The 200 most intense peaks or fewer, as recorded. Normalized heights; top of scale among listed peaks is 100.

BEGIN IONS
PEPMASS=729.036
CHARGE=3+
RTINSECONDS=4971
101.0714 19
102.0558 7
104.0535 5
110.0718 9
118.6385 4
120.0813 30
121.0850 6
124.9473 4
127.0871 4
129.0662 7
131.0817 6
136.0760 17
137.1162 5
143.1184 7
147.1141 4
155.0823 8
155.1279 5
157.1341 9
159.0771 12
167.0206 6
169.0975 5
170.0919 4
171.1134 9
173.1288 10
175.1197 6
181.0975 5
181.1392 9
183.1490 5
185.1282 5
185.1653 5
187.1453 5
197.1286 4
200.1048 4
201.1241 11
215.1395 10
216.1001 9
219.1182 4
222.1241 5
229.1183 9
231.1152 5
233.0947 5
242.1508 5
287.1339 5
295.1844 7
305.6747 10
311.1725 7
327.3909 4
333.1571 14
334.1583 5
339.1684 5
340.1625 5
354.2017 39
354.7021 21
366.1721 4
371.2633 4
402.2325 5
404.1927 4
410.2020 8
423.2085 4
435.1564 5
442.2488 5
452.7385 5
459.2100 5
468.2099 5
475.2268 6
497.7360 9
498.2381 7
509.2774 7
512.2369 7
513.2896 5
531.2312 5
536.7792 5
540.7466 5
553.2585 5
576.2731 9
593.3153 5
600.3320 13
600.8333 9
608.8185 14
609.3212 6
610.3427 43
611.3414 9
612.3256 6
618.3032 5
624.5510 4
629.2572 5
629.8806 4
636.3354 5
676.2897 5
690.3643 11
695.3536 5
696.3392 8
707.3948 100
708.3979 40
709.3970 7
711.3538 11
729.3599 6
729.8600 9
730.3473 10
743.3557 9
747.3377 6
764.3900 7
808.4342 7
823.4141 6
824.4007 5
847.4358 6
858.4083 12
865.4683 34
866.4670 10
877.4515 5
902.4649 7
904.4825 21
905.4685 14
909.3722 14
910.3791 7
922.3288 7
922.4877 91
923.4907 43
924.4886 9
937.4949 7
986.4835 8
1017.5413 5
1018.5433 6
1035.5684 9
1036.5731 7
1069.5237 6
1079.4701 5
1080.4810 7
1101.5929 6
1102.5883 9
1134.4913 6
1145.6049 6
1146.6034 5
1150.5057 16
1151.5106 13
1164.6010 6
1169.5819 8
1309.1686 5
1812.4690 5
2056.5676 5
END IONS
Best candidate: FGQAATM[Oxidation]EGIGAIGGTPPAFNR[Label:13C(6)]
Confidence: 99%
Modifications: oxidation on M7 and a heavy SILAC label on R22
Chemical formula: C89[13C]6H147N27O30S
Monoisotopic mass: 2184.0729 Da
Explained intensity: 62%
Cleavages seen: 16 of 21
Neutral mass: 2184.086 Da
Residues the ladder does not order: F1-Q3, M7-G9, I10-G11
Labelled peaks: 181.1392 -> y1, 295.1844 -> y2, 442.2488 -> y3, 513.2896 -> y4, 610.3427 -> y5, 305.6747 -> y5(2+), 707.3948 -> y6, 354.2017 -> y6(2+), 808.4342 -> y7, 865.4683 -> y8, 922.4877 -> y9, 1035.5684 -> y10, 333.1571 -> b3, 404.1927 -> b4, 475.2268 -> b5, 576.2731 -> b6, 909.3722 -> b9, 1079.4701 -> b11, 1150.5057 -> b12, 593.3153 -> y5-17, 690.3643 -> y6-17, 847.4358 -> y8-18, 904.4825 -> y9-18, 905.4685 -> y9-17, 452.7385 -> y9-18(2+), 1017.5413 -> y10-18, 1018.5433 -> y10-17, 509.2774 -> y10-18(2+), 1145.6049 -> y12-18, 129.0662 -> internal-GA, 131.0817 -> internal-GT-28, 143.1184 -> internal-GI-28, 157.1341 -> internal-AI-28, 159.0771 -> internal-GT, 169.0975 -> internal-PA, 171.1134 -> internal-GI, 185.1282 -> internal-AI, 200.1048 -> internal-QA, 216.1001 -> internal-GGT, 242.1508 -> internal-IGA, 435.1564 -> internal-TM[Oxidation]EG, 101.0714 -> imm Q, 102.0558 -> imm E, 104.0535 -> imm M, 120.0813 -> imm F, 121.0850 -> imm F 13C, 334.1583 -> b3 13C, 354.7021 -> y6(2+) 13C, 611.3414 -> y5 13C, 708.3979 -> y6 13C, 709.3970 -> y6 13C2, 866.4670 -> y8 13C, 910.3791 -> b9 13C, 923.4907 -> y9 13C, 924.4886 -> y9 13C2, 1036.5731 -> y10 13C, 1080.4810 -> b11 13C, 1146.6034 -> y12-18 13C, 1151.5106 -> b12 13C

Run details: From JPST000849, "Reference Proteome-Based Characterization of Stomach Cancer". The specimen is from Homo sapiens. Recorded for this sample: strain: SNU-16; material: cells; health: stomach cancer; fraction: fraction 6. Digest: trypsin. Spectra were acquired by HCD fragmentation; the instrument was Q Exactive.